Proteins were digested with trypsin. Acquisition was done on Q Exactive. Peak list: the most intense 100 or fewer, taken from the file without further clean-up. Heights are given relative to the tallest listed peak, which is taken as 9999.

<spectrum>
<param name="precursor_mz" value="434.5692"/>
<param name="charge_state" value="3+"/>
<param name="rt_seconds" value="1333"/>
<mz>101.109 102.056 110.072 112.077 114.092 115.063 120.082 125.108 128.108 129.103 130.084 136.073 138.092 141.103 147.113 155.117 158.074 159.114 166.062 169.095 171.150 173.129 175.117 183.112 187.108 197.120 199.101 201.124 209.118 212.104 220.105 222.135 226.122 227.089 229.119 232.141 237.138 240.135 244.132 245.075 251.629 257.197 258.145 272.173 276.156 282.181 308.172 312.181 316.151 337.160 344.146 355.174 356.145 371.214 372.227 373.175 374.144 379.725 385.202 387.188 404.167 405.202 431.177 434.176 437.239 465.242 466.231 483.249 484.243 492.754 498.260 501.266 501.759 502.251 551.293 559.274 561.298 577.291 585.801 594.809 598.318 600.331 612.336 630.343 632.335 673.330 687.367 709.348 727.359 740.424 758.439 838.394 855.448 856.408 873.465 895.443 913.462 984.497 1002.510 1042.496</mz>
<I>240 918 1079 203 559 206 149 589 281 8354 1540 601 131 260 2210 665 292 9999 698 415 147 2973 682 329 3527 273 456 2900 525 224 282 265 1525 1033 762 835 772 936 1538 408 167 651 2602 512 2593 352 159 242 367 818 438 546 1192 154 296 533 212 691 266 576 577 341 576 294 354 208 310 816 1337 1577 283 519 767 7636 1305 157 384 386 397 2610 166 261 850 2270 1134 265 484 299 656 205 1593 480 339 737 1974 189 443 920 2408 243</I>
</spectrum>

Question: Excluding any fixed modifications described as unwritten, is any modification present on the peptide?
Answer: No reportable modification.

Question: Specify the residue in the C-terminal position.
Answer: Lysine, symbol K.

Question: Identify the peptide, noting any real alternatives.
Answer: LSVEDKKPEEK (0.99)

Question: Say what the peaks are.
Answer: 101.11 imm. K, 102.06 imm. E, 129.10 y1-18, 130.08 y1-17, 147.11 y1, 159.11 SV-28 internal, 169.10 SV-18 internal, 173.13 a2, 183.11 b2-18, 187.11 SV internal, 201.12 b2, 229.12 VE internal, 244.13 DK internal, 245.08 ED internal, 251.63 y4^2, 257.20 KK internal, 258.15 y2-18, 276.16 y2, 282.18 b3-18, 316.15 SVE internal, 344.15 VED internal, 356.15 PEE internal, 371.21 y6-17^2, 372.23 DKK internal, 373.18 EDK internal, 379.73 y6^2, 387.19 y3-18, 405.20 y3, 431.18 SVED internal, 437.24 y7^2, 484.24 y4-18, 492.75 y8-18^2, 501.27 EDKK internal, 501.76 y8^2, 502.25 y4, 551.29 y9^2, 585.80 y10-18^2, 594.81 y10^2, 612.34 y5-18, 630.34 y5, 740.42 y6-18, 758.44 y6, 873.47 y7, 984.50 y8-18, 1002.51 y8

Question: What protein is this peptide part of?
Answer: RanBD1 domain-containing protein (KY290_029378, A0ABQ7UKK6), residues 179 to 189; number of other genes with the same peptide: 1.

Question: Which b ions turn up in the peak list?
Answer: b2.